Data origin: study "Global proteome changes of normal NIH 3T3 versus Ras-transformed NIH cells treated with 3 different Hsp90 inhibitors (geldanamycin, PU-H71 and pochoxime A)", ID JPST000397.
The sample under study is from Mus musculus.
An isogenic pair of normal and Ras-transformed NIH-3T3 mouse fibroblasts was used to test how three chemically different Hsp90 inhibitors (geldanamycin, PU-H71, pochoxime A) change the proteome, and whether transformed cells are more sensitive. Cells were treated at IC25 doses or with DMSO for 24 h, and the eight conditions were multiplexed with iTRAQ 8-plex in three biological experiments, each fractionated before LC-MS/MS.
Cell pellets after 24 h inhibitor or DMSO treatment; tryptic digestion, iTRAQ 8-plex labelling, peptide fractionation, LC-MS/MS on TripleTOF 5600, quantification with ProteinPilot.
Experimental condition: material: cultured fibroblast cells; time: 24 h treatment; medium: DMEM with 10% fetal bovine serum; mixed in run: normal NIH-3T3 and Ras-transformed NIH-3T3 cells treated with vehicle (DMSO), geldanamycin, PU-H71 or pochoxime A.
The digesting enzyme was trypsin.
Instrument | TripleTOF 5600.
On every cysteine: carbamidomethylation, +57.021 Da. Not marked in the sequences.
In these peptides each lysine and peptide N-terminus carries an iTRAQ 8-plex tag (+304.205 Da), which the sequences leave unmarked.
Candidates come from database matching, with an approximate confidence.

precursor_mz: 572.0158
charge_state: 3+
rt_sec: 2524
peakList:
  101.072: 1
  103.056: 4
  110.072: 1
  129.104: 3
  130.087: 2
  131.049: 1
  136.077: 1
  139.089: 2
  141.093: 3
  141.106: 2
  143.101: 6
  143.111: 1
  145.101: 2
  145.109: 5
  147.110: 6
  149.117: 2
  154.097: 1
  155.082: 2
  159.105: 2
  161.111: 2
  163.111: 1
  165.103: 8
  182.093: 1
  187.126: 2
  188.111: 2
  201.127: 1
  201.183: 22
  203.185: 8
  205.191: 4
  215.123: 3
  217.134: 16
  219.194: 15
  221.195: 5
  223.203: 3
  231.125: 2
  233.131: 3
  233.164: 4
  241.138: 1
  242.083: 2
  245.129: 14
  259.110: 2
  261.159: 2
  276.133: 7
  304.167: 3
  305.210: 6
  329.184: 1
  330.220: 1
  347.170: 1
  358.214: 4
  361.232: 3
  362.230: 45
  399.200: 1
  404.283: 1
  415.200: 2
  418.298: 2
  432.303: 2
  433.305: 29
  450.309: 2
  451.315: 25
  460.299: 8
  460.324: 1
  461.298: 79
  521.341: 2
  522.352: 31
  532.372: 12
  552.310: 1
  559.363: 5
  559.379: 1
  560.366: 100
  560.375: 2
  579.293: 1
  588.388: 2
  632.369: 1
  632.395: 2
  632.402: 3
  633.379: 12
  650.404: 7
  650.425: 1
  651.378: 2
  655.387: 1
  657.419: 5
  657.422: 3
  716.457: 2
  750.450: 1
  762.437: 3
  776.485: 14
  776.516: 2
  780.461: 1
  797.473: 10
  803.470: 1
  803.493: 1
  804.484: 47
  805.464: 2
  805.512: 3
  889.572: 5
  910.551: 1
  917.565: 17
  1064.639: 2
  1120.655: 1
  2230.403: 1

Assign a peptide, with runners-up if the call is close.
1. GVVPFIFQAK (confidence 99%)

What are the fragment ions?
internal-FI-CO	233.16
internal-FI	261.16
internal-FQ	276.13
cleaved tag	305.21
internal-FQA	347.17
b1	362.23
a2	433.31
y1	451.32
b2	461.30
y2	522.35
a3	532.37
b3	560.38
y3-H2O	632.40
y3-NH3	633.38
y3	650.40
b4	657.42
a5	776.49
y4-NH3	780.46
y4	797.47
b5	804.48
a6	889.57
y5	910.55
b6	917.57
b7	1064.64

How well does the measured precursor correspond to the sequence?
Calculated m/z: 572.0219; error: -10.7 ppm.

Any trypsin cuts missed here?
Zero missed sites.

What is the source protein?
Collagen alpha-3(VI) chain (Col6a3, E9PWQ3), residues 966 to 975.